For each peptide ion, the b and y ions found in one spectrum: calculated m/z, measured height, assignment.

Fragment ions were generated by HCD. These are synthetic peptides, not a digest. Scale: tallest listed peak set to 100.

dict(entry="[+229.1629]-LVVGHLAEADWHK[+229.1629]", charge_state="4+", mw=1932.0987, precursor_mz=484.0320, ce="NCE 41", data=[(257.17,48,"y2²⁺"),(343.25,37,"b1"),(350.21,9,"y3²⁺"),(368.24,43,"b5²⁺"),(376.28,83,"y1"),(407.72,3,"y4²⁺"),(424.78,12,"b6²⁺"),(442.32,45,"b2"),(443.24,5,"y5²⁺"),(460.30,7,"b7²⁺"),(507.76,2,"y6²⁺"),(513.33,44,"y2"),(524.82,6,"b8²⁺"),(541.39,28,"b3"),(543.28,5,"y7²⁺"),(560.34,1,"b9²⁺"),(598.41,100,"b4"),(599.82,2,"y8²⁺"),(617.85,3,"b10²⁺"),(699.41,9,"y3"),(735.47,12,"b5"),(814.44,4,"y4"),(885.48,3,"y5"),(1014.52,1,"y6"),(1085.56,1,"y7")])

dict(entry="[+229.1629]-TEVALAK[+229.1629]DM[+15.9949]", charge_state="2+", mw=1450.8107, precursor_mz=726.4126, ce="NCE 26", data=[(331.22,8,"b1"),(460.26,16,"b2"),(559.33,12,"b3"),(586.38,17,"b7²⁺"),(630.37,15,"b4"),(638.34,5,"y3"),(643.89,100,"b8²⁺"),(709.38,12,"y4"),(743.45,17,"b5"),(814.49,7,"b6"),(822.46,7,"y5"),(893.50,13,"y6"),(992.56,10,"y7"),(1121.61,5,"y8")])

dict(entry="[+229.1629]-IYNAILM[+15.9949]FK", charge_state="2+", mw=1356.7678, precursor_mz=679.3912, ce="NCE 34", data=[(147.11,28,"y1"),(294.18,60,"y2"),(343.25,22,"b1"),(441.22,31,"y3"),(506.32,10,"b2"),(554.30,15,"y4"),(620.36,23,"b3"),(667.38,3,"y5"),(691.40,85,"b4"),(738.42,3,"y6"),(804.48,100,"b5"),(917.57,53,"b6"),(1015.53,3,"y8"),(1064.60,14,"b7"),(1211.67,3,"b8")])

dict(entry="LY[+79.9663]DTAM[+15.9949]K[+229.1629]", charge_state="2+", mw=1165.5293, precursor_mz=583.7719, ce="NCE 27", data=[(348.20,4,"y4²⁺"),(357.12,97,"b2"),(376.28,65,"y1"),(405.72,4,"y5²⁺"),(472.15,62,"b3"),(523.31,100,"y2"),(527.23,12,"y6²⁺"),(573.20,46,"b4"),(594.35,74,"y3"),(644.23,22,"b5"),(695.40,43,"y4"),(791.27,10,"b6"),(810.42,84,"y5"),(1053.45,11,"y6")])

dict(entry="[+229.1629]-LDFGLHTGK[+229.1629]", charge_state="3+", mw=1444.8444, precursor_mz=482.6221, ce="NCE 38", data=[(336.21,16,"y4²⁺"),(343.25,9,"b1"),(376.28,30,"y1"),(433.30,68,"y2"),(456.76,5,"b6²⁺"),(458.28,53,"b2"),(494.79,3,"y7²⁺"),(507.28,2,"b7²⁺"),(534.34,100,"y3"),(535.80,2,"b8²⁺"),(605.35,14,"b3"),(662.37,90,"b4"),(671.40,12,"y4"),(775.46,54,"b5"),(912.51,1,"b6")])

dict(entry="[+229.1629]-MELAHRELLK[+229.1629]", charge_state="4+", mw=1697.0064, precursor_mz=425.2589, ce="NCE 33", data=[(245.18,1,"y2²⁺"),(323.18,4,"b6³⁺"),(342.22,19,"y6³⁺"),(361.21,23,"b1"),(365.90,7,"y7³⁺"),(366.20,15,"b7³⁺"),(376.28,77,"y1"),(403.59,2,"y8³⁺"),(403.89,8,"b8³⁺"),(406.22,1,"b5²⁺"),(441.59,2,"b9³⁺"),(444.30,17,"y5²⁺"),(484.27,5,"b6²⁺"),(489.36,23,"y2"),(490.25,86,"b2"),(512.83,100,"y6²⁺"),(548.35,83,"y7²⁺"),(602.44,4,"y3"),(603.34,32,"b3"),(604.89,11,"y8²⁺"),(605.33,23,"b8²⁺"),(661.88,2,"b9²⁺"),(669.41,6,"y9²⁺"),(674.37,9,"b4"),(731.49,5,"y4")])

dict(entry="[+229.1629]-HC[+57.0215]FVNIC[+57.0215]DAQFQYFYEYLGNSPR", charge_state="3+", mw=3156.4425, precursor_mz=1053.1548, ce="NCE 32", data=[(175.12,14,"y1"),(264.13,8,"b2²⁺"),(272.17,15,"y2"),(337.67,6,"b3²⁺"),(359.20,16,"y3"),(367.23,13,"b1"),(387.20,5,"b4²⁺"),(444.22,57,"b5²⁺"),(473.25,10,"y4"),(500.77,31,"b6²⁺"),(527.26,15,"b2"),(530.27,58,"y5"),(580.78,10,"b7²⁺"),(638.29,100,"b8²⁺"),(643.35,36,"y6"),(673.81,39,"b9²⁺"),(674.33,37,"b3"),(737.84,56,"b10²⁺"),(773.40,31,"b4"),(806.42,54,"y7"),(811.38,47,"b11²⁺"),(875.41,33,"b12²⁺"),(887.44,45,"b5"),(935.46,44,"y8"),(956.94,20,"b13²⁺"),(1000.52,49,"b6"),(1098.52,57,"y9"),(1160.55,9,"b7"),(1245.59,52,"y10"),(1275.58,13,"b8"),(1346.62,17,"b9"),(1408.65,34,"y11"),(1474.68,13,"b10"),(1536.71,20,"y12")])

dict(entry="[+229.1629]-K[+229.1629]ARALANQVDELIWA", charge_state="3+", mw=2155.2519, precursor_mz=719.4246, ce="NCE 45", data=[(276.13,10,"y2"),(407.79,2,"b3²⁺"),(443.31,2,"b4²⁺"),(499.85,2,"b5²⁺"),(535.37,3,"b6²⁺"),(587.43,3,"b1"),(592.39,23,"b7²⁺"),(656.42,30,"b8²⁺"),(705.95,7,"b9²⁺"),(763.46,100,"b10²⁺"),(827.99,22,"b11²⁺"),(884.53,1,"b12²⁺"),(1069.72,1,"b6"),(1525.92,2,"b10")])

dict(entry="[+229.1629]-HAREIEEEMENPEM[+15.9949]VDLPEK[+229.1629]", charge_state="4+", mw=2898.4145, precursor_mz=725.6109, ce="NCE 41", data=[(301.69,22,"y3²⁺"),(362.21,2,"b4²⁺"),(367.23,4,"b1"),(376.28,42,"y1"),(418.75,2,"b5²⁺"),(483.27,8,"b6²⁺"),(505.32,27,"y2"),(547.79,15,"b7²⁺"),(565.61,1,"b12³⁺"),(594.37,2,"b3"),(602.37,100,"y3"),(612.31,52,"b8²⁺"),(677.83,27,"b9²⁺"),(715.46,13,"y4"),(723.41,1,"b4"),(742.36,51,"b10²⁺"),(799.38,80,"b11²⁺"),(830.48,9,"y5"),(836.49,1,"b5"),(847.90,2,"b12²⁺"),(912.43,6,"b13²⁺"),(929.55,4,"y6"),(965.54,2,"b6"),(1094.58,3,"b7"),(1223.62,5,"b8"),(1354.66,2,"b9"),(1483.70,2,"b10"),(1597.75,2,"b11")])

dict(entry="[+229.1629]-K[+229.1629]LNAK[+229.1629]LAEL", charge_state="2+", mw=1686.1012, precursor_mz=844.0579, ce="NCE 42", data=[(437.28,5,"y6²⁺"),(443.30,4,"b4²⁺"),(587.43,100,"b1"),(621.93,96,"b5²⁺"),(678.47,35,"b6²⁺"),(700.51,31,"b2"),(713.99,23,"b7²⁺"),(778.51,20,"b8²⁺"),(802.52,15,"y5"),(814.56,52,"b3"),(873.56,11,"y6"),(885.59,27,"b4"),(987.60,12,"y7"),(1100.69,9,"y8"),(1242.85,4,"b5")])

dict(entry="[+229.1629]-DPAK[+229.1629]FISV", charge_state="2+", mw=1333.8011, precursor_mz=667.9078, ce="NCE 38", data=[(205.12,4,"y2"),(345.20,100,"b1"),(435.78,21,"b4²⁺"),(442.25,2,"b2"),(495.81,11,"y7²⁺"),(509.31,50,"b5²⁺"),(513.29,6,"b3"),(565.85,40,"b6²⁺"),(609.37,18,"b7²⁺"),(822.53,4,"y5"),(893.57,2,"y6"),(990.62,33,"y7"),(1017.61,1,"b5")])

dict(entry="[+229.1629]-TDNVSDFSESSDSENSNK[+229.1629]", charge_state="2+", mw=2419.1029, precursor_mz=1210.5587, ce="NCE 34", data=[(331.22,16,"b1"),(376.28,22,"y1"),(446.24,100,"b2"),(490.32,16,"y2"),(560.29,22,"b3"),(577.35,20,"y3"),(659.36,29,"b4"),(691.39,22,"y4"),(746.39,13,"b5"),(820.44,9,"y5"),(861.42,78,"b6"),(907.47,63,"y6"),(1008.48,17,"b7"),(1022.50,7,"y7"),(1095.52,7,"b8"),(1109.53,9,"y8"),(1196.56,24,"y9"),(1224.56,12,"b9"),(1311.59,5,"b10"),(1325.60,7,"y10"),(1412.63,11,"y11"),(1513.65,25,"b12"),(1559.70,26,"y12"),(1674.73,5,"y13")])